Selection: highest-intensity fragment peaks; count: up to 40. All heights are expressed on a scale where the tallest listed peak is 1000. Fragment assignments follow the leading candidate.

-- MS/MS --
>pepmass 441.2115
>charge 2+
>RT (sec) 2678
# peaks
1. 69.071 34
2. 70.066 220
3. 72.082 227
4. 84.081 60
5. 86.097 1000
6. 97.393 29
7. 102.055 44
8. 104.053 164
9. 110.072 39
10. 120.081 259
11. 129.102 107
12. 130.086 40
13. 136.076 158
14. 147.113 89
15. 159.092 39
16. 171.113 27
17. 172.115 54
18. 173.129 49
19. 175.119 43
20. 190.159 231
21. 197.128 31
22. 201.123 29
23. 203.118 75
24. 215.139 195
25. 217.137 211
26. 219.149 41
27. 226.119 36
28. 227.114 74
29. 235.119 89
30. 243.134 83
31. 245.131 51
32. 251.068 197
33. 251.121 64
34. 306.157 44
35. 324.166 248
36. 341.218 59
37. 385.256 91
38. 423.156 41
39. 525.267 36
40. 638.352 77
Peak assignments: nothing assigned
Rank 1: no reliable match

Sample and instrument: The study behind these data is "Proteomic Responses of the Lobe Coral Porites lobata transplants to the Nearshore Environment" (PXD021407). Organism(s): Porites lobata. Conditions of this sample: material: coral fragment; extract: host S9 post-mitochondrial protein fraction, tryptic digest. The digesting enzyme was trypsin. The peptide ions were fragmented by HCD; the mass spectrometer was Q Exactive.